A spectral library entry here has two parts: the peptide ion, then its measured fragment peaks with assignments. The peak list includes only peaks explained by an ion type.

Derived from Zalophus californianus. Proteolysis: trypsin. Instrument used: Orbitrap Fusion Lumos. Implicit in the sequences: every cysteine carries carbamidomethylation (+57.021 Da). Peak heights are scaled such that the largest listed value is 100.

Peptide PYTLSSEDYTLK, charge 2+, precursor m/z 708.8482
129.103 = 32 [y1-H2O]
130.087 = 13 [y1-NH3]
136.076 = 55 [Y immonium]
147.113 = 29 [y1]
187.145 = 10 [internal-TL-CO]
197.129 = 6 [internal-TL-H2O]
201.124 = 8 [internal-LS]
215.140 = 9 [internal-TL]
233.130 = 100 [a2]
260.198 = 14 [y2]
261.125 = 50 [b2]
265.120 = 11 [internal-YT]
344.162 = 20 [b3-H2O]
361.247 = 13 [y3]
362.173 = 35 [b3]
419.143 = 8 [internal-SSED]
524.310 = 23 [y4]
639.336 = 10 [y5]
699.851 = 8 [parent-H2O(2+)]
768.376 = 9 [y6]
855.415 = 22 [y7]
893.402 = 8 [b8]
924.435 = 7 [y8-H2O]
942.447 = 61 [y8]
1055.530 = 34 [y9]
1138.568 = 8 [y10-H2O]
1156.577 = 65 [y10]
1319.641 = 26 [y11]
Reliability: secure, 99%

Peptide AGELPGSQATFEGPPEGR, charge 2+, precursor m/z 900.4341
155.081 = 8 [internal-PG]
175.118 = 15 [y1]
187.071 = 5 [internal-GE]
215.139 = 6 [internal-EL-CO]
216.099 = 4 [internal-SQ]
230.113 = 6 [a3]
232.140 = 13 [y2]
242.112 = 4 [internal-PGS]
243.135 = 5 [internal-EL]
258.108 = 45 [b3]
300.155 = 10 [internal-GEL]
343.199 = 6 [a4]
370.171 = 8 [internal-PGSQ]
371.191 = 4 [b4]
441.209 = 5 [y4-NH3]
458.238 = 6 [y4]
538.261 = 6 [y5-NH3]
555.289 = 17 [y5]
595.285 = 5 [y6-NH3]
706.328 = 8 [y14-H2O(2+)]
715.339 = 26 [y14(2+)]
741.350 = 14 [y7]
888.421 = 20 [y8]
989.468 = 31 [y9]
1060.501 = 28 [y10]
1188.555 = 13 [b12]
1275.591 = 9 [y12]
1332.614 = 21 [y13]
1411.679 = 6 [y14-H2O]
1412.651 = 8 [y14-NH3]
1429.666 = 100 [y14]
Reliability: secure, 99%

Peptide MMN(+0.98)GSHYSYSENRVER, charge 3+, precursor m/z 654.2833
175.118 = 28 [y1]
235.093 = 36 [a2]
263.088 = 6 [b2]
282.119 = 7 [internal-GSH]
301.128 = 4 [internal-HY]
337.190 = 20 [y5(2+)]
378.116 = 8 [b3]
526.762 = 7 [y8(2+)]
528.580 = 12 [y13(3+)]
528.913 = 18 [y13(3+)+i]
566.919 = 11 [y14(3+)]
567.255 = 21 [y14(3+)+i]
570.277 = 23 [y9(2+)]
610.602 = 18 [y15(3+)]
610.935 = 27 [y15(3+)+i]
648.611 = 8 [parent-NH3(3+)]
651.808 = 47 [y10(2+)]
711.830 = 5 [y11-NH3(2+)]
720.336 = 28 [y11(2+)]
720.837 = 31 [y11(2+)+i]
763.849 = 10 [y12(2+)]
764.355 = 14 [y12(2+)+i]
783.360 = 6 [y13-H2O(2+)]
783.858 = 11 [y13-NH3(2+)]
792.362 = 58 [y13(2+)]
792.863 = 76 [y13(2+)+i]
840.871 = 10 [y14-H2O(2+)]
841.367 = 20 [y14-NH3(2+)]
849.876 = 87 [y14(2+)]
850.378 = 100 [y14(2+)+i]
872.413 = 9 [y7-NH3]
906.889 = 11 [y15-NH3(2+)]
907.390 = 13 [y15-NH3(2+)+i]
915.400 = 33 [y15(2+)]
915.897 = 60 [y15(2+)+i]
1035.489 = 7 [y8-NH3]
1122.518 = 14 [y9-NH3]
1285.588 = 7 [y10-NH3]
Reliability: secure, 99%

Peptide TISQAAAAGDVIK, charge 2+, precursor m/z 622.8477
129.103 = 26 [y1-H2O]
130.087 = 10 [y1-NH3]
147.113 = 19 [y1]
187.145 = 100 [a2]
215.140 = 59 [b2]
260.198 = 8 [y2]
287.137 = 9 [internal-SQA]
359.268 = 6 [y3]
531.317 = 13 [y5]
602.354 = 16 [y6]
673.390 = 23 [y7]
744.428 = 37 [y8]
815.465 = 44 [y9]
926.497 = 8 [y10-NH3]
943.518 = 6 [y10]
1030.555 = 46 [y11]
Reliability: secure, 99%